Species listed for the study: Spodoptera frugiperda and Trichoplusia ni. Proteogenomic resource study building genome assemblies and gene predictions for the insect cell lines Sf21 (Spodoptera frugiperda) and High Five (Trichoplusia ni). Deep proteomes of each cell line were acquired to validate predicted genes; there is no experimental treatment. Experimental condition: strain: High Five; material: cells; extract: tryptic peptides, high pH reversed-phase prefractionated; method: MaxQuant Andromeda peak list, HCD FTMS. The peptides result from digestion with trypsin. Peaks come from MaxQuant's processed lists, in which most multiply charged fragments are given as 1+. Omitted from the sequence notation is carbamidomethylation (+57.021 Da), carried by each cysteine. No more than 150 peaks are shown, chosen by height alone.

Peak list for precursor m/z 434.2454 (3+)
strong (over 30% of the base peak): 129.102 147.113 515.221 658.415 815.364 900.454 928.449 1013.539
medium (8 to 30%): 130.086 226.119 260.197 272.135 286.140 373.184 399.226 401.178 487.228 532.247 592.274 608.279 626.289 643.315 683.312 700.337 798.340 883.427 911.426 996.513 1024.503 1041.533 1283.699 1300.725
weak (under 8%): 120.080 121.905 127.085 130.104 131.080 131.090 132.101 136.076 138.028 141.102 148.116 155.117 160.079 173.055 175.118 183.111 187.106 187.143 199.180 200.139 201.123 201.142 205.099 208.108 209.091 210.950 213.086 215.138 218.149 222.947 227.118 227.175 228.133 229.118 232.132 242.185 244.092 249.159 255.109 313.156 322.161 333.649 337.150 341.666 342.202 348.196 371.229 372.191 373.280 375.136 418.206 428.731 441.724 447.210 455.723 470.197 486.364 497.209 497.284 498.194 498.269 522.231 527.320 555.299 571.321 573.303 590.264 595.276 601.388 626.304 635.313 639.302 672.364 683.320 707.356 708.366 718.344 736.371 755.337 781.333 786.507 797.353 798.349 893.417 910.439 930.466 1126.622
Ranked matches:
#1 RDENKGDIIIK (almost certain, 99%)
PTMs: none | Elemental formula: C55H97N17O19 | Precursor error: -0.2 ppm | Share of listed intensity explained: 76% | Order taken from the database: R1-D2
Ion assignments: 129.102 y1-H2O | 130.086 y1-NH3 | 130.104 y1-H2O isotope | 131.090 y1-NH3 isotope | 147.113 y1 | 148.116 y1 isotope | 173.055 GD internal | 187.143 y3 2+ | 199.180 II-CO internal | 201.123 DI-CO internal | 227.175 II internal | 229.118 DI internal | 242.185 y2-H2O | 244.092 EN internal | 255.109 b2-NH3 | 260.197 y2 | 272.135 b2 | 286.140 GDI internal | 313.156 b5-H2O 2+ | 322.161 b5 2+ | 341.666 b6-H2O 2+ | 342.202 DII internal | 372.191 ENK internal | 373.184 a3 | 373.280 y3 | 399.226 GDII internal | 401.178 b3 | 455.723 b8-H2O 2+ | 486.364 y4 | 487.228 a4 | 497.209 b4-H2O | 498.194 b4-NH3 | 515.221 b4 | 601.388 y5 | 626.289 b5-NH3 | 643.315 b5 | 658.415 y6 | 683.312 b6-NH3 | 700.337 b6 | 786.507 y7 | 797.353 b7-H2O | 798.340 b7-NH3 | 815.364 b7 | 900.454 a8 | 910.439 b8-H2O | 911.426 b8-NH3 | 928.449 b8 | 1013.539 a9 | 1024.503 b9-NH3 | 1041.533 b9 | 1300.725 p